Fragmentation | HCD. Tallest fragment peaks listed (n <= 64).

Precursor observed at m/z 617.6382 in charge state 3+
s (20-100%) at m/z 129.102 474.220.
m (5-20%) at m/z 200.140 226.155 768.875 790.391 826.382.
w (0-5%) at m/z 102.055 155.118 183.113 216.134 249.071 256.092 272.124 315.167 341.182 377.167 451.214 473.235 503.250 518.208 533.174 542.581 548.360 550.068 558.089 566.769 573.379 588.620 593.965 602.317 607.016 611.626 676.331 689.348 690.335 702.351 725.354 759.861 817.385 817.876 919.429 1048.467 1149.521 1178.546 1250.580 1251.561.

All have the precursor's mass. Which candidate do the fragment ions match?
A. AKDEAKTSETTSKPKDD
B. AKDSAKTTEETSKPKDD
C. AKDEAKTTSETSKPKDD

B fits best. b and y ions with a match: 10 for A, 16 for B and 11 for C.

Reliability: near certain, 99%
Peak identities: 249.07 (y2); 377.17 (y3); 474.22 (y4); 602.32 (y5); 689.35 (y6); 790.39 (y7); 919.43 (y8); 1048.47 (y9); 1149.52 (y10); 1250.58 (y11); 725.35 (y13^2+); 768.88 (y14^2+); 826.38 (y15^2+); 200.14 (b2); 315.17 (b3); 473.24 (b5); 451.21 (y8-18^2+); 759.86 (y14-18^2+); 817.39 (y15-18^2+); 817.88 (y15-17^2+); 183.11 (b2-17); 611.63 (p-18^3+); 216.13 (int SK); 226.16 (int KP); 341.18 (int PKD); 102.06 (E immonium)